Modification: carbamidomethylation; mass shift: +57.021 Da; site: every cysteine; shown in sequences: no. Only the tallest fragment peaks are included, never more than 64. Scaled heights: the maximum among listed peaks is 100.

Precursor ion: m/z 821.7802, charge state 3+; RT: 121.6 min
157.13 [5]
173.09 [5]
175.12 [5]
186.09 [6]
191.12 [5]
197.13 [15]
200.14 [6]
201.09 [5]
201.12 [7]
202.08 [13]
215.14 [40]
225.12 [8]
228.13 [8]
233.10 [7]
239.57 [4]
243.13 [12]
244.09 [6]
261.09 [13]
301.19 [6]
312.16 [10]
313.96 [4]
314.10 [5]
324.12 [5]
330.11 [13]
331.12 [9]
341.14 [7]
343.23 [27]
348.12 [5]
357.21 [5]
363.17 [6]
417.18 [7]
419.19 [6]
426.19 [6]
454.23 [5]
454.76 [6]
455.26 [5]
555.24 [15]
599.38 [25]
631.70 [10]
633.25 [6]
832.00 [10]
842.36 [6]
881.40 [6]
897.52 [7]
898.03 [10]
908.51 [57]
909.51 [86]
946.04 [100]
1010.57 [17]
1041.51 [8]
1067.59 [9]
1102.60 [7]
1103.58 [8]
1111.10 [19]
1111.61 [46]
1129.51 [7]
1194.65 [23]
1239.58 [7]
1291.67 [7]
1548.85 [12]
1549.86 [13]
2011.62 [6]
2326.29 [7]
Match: ELSNEPMADLVVRPVDNLKPVK - probable
PTMs: none
Theoretical neutral mass: 2462.3203 Da
Explained intensity: 42%
Backbone bonds with an ion: 7 of 21
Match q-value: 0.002
Protein: 3-phosphoshikimate 1-carboxyvinyltransferase (aroA, O67494)
Position in protein: 285-306
Taxon: Aquifex aeolicus
Measured neutral mass: 2462.319 Da
Peak annotations: {"y17^2": 946.04, "y20^2 13C": 1111.61, "a2": 215.14, "y3": 343.23, "y20^2": 1111.10, "y18^2": 1010.57, "b5-H2O": 555.24, "b2": 243.13, "y15^2": 832.00, "b3-H2O": 312.16, "y16^2 13C": 898.03, "y19^2": 1067.59, "b2-H2O": 225.12, "internal-NEP": 341.14, "y20-NH3^2": 1102.60, "y16^2": 897.52, "b4-H2O": 426.19}

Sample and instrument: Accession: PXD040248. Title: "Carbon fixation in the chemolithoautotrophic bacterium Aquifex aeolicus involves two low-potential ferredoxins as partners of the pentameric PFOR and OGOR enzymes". Sample: Aquifex aeolicus. Conditions of this sample: strain: VF5; material: cells; medium: SME mineral medium with thiosulfate under H2/CO2; time: late exponential phase; extract: total protein extract (5% SDS), S-Trap digestion. Protease for the digest: trypsin. Spectra were acquired by HCD fragmentation; the instrument was Q Exactive.